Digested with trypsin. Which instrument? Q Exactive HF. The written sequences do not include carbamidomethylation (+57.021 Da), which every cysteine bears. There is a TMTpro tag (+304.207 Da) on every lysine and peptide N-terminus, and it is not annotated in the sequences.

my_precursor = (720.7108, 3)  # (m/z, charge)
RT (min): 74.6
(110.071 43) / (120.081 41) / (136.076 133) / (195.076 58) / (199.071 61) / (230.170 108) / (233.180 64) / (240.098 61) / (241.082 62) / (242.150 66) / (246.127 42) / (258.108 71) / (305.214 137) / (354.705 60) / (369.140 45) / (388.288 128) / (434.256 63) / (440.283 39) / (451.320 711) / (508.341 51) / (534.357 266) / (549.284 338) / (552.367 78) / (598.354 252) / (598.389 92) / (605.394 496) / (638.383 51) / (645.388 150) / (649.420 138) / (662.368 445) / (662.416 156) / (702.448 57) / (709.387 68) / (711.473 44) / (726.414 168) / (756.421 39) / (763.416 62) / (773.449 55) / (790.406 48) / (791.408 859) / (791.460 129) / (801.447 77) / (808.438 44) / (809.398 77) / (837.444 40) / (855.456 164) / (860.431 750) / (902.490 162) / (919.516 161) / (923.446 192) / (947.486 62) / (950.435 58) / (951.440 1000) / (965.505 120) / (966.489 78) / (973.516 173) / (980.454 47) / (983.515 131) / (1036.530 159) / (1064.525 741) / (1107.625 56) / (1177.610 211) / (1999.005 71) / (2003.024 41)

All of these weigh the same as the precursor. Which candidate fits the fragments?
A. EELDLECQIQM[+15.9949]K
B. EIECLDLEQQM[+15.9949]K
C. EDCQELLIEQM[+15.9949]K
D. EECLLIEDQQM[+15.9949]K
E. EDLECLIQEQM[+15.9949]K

E, peptide EDLECLIQEQM[+15.9949]K. b and y ions that find a matching peak: 5 for A, 7 for B, 7 for C, 4 for D and 12 for E.

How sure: near certain
Peak assignments: 240.10 [internal QE-H2O]; 242.15 [internal IQ]; 258.11 [internal QE]; 305.21 [intact tag]; 434.26 [b1]; 451.32 [y1]; 534.36 [y2-CH4SO]; 549.28 [b2]; 598.35 [y2]; 662.37 [b3]; 662.42 [y3-CH4SO]; 709.39 [y3-NH3]; 726.41 [y3]; 763.42 [a4]; 791.41 [b4]; 791.46 [y4-CH4SO]; 837.44 [y4-H2O]; 855.46 [y4]; 919.52 [y5-CH4SO]; 923.45 [a5]; 951.44 [b5]; 965.51 [y5-H2O]; 966.49 [y5-NH3]; 983.52 [y5]; 1036.53 [a6]; 1064.53 [b6]; 1177.61 [b7]